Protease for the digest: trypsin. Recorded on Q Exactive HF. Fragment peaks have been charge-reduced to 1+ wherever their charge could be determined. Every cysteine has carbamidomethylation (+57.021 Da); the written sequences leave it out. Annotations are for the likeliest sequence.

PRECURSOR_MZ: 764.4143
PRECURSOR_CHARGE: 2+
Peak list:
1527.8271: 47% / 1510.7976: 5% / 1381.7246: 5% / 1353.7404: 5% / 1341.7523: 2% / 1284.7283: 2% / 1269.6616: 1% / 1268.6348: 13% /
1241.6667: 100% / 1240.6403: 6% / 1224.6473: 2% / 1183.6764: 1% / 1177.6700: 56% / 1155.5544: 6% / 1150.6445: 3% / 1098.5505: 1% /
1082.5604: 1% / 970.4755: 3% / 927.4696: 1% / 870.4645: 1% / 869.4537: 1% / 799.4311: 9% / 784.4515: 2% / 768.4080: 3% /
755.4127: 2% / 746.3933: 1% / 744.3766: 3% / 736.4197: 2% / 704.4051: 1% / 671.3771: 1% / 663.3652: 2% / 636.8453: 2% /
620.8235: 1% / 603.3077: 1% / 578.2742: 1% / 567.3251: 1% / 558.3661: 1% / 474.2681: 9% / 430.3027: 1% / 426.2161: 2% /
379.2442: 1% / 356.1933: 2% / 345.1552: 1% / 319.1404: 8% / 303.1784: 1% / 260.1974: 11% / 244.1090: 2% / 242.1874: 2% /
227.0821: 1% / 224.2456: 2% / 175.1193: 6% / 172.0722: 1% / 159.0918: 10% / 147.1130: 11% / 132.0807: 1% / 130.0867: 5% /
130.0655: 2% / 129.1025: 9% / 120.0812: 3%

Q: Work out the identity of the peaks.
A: y1 +K 147.1130; y2 +L 260.1974; y4 +GL 430.3027; y5 +Q 558.3661; y7 +PE 784.4515; y11 1183.6764; y12 +T 1284.7283; y13 +G 1341.7523; y13^2 671.3771; b2 +WG 244.1090; b3 +T 345.1552; b7 744.3766; b9 +PE 970.4755; b11 +QG 1155.5544; b11^2 578.2742; b12 +L 1268.6348; b13 +L 1381.7246; y1-H2O 129.1025; y1-NH3 130.0867; y2-H2O 242.1874; a12 1240.6403; precursor-H2O^2 755.4127; precursor 1527.8271; W immonium 159.0918

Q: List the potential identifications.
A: {"WGTGSVRPEQGLLK": "99%"}

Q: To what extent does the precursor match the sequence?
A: The expected m/z is 764.4175, making the error -4.2 ppm.

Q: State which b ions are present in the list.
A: b2, b3, b7, b9, b11, b12 and b13.